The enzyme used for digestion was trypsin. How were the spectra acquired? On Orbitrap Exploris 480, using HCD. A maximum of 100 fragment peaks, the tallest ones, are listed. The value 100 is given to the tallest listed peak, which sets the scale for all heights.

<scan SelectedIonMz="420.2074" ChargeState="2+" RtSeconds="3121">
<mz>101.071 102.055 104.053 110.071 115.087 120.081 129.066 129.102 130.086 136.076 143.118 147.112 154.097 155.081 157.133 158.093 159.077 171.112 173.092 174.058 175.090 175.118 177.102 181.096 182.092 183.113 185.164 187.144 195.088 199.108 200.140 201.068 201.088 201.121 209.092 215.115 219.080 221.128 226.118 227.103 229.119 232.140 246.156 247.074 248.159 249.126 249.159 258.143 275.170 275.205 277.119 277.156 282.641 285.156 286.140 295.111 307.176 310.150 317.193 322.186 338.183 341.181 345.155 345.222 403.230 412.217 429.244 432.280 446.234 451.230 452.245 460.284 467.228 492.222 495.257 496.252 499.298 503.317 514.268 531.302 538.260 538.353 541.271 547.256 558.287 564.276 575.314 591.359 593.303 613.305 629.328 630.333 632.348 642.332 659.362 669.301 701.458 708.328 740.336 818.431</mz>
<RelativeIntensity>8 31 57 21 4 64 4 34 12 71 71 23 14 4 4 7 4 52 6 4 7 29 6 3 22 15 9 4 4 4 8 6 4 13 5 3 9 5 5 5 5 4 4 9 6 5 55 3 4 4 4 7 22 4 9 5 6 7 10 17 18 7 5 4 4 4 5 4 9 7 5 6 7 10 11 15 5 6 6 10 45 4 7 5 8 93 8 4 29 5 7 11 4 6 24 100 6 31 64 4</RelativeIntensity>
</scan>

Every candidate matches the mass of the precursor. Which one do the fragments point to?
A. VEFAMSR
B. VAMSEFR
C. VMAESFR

Chosen: B (VAMSEFR). Matched b and y fragment ions: 3 for A, 7 for B and 4 for C.

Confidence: 0.99
Annotation: 175.118: y1, 322.186: y2, 451.230: y3, 538.260: y4, 669.301: y5, 740.336: y6, 171.112: b2, 158.093: y1-NH3, 143.118: a2, 102.055: imm E, 104.053: imm M, 120.081: imm F
Likely interfering peptide: MDFEAAR (2+, m/z 420.19): 246.156: y2, 247.074: b2, 317.193: y3, 446.234: y4, 593.303: y5, 708.328: y6